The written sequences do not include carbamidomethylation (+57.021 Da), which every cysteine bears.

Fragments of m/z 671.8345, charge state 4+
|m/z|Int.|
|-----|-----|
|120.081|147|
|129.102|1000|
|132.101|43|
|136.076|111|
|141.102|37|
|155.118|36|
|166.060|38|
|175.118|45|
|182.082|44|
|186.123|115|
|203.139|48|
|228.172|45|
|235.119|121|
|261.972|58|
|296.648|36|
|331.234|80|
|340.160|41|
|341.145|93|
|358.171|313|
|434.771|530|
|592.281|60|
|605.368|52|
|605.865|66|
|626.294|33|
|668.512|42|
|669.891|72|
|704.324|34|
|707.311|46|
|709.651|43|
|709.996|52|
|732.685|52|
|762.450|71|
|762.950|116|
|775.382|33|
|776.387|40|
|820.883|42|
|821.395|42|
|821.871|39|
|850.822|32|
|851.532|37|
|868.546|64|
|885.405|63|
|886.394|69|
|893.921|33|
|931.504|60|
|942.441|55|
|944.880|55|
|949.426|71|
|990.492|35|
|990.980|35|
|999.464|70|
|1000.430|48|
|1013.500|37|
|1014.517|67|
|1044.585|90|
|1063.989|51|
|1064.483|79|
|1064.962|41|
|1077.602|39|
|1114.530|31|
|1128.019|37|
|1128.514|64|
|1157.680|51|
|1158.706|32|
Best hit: KNDPHLCDFIETHYLNEQVKAI - 99%
Calculated mass: 2683.3064 Da | Mass error: +0.9 ppm | Bonds covered: 11 of 21 | Protein: Ferritin heavy chain (FTH1, P02794) | Residues: 125-146 | Species: Homo sapiens | Observed mass: 2683.309 Da | Stretches of unproven order: K1-D3, P4-H5, C7-H13, Y14-L15
Peaks accounted for: imm F at 120.081, y1 at 132.101, imm Y at 136.076, y2 at 203.139, b5++ at 296.648, y3 at 331.234, b3-H2O at 340.160, b3-NH3 at 341.145, b3 at 358.171, b5 at 592.281, b17+++ at 709.651, y19+++ at 776.387, b15++ at 942.441, y16++ at 990.492, b16++ at 999.464, b17++ at 1063.989, b17++ isotope at 1064.483, y9 at 1077.602, b18++ at 1128.019, b18++ isotope at 1128.514

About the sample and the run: The sample derives from Homo sapiens. Experimental condition: material: frontal cortex; clinical group: Alzheimer's disease. Digestion of the proteins employed Lys-N. MS/MS on Orbitrap Eclipse, fragmentation by HCD.